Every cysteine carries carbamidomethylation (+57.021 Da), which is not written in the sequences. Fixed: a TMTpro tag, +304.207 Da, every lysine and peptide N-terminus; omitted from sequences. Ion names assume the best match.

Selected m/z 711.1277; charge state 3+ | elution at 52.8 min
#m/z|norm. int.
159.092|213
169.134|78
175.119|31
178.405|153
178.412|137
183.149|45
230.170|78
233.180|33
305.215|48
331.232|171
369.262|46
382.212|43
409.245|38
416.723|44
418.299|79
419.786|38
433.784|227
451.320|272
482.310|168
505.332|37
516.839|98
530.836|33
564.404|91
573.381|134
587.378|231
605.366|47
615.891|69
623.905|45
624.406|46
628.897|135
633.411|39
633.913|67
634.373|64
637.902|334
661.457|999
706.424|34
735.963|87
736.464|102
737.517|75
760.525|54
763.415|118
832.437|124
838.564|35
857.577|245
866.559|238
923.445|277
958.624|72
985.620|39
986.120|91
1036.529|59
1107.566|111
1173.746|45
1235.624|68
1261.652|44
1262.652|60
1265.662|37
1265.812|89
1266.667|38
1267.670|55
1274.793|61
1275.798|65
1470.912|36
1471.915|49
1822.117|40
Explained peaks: 305.215 = cleaved tag | 331.232 = y3++ | 369.262 = b1++ | 409.245 = PPLT internal | 433.784 = b2++ | 451.320 = y1 | 482.310 = b3++ | 530.836 = b4++ | 564.404 = y2 | 587.378 = b5++ | 605.366 = PPLTPV internal | 624.406 = y9-H2O++ | 628.897 = b6-H2O++ | 633.411 = y9++ | 637.902 = b6++ | 661.457 = y3 | 735.963 = b8++ | 736.464 = b8++ M+1 | 737.517 = b1 | 760.525 = y4 | 838.564 = a2 | 857.577 = y5 | 866.559 = b2 | 958.624 = y6 | 1173.746 = b5 | 1265.812 = y9 | 1274.793 = b6 | 1275.798 = b6 M+1 | 1470.912 = b8 | 1471.915 = b8 M+1
Matches:
* KEPPLTPVPLK	0.99
Modifications: only the fixed ones | Theoretical neutral mass: 2130.3598 Da | Bond coverage: 10 of 10 | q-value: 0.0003 | Protein: DNA polymerase alpha catalytic subunit (POLA1, P09884) | Measured neutral mass: 2130.361 Da | Stretches of unproven order: none

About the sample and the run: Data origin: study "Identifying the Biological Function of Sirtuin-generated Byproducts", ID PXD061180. Sample species: Homo sapiens. Cleavage enzyme: trypsin. MS/MS on Orbitrap Fusion Lumos, fragmentation by HCD.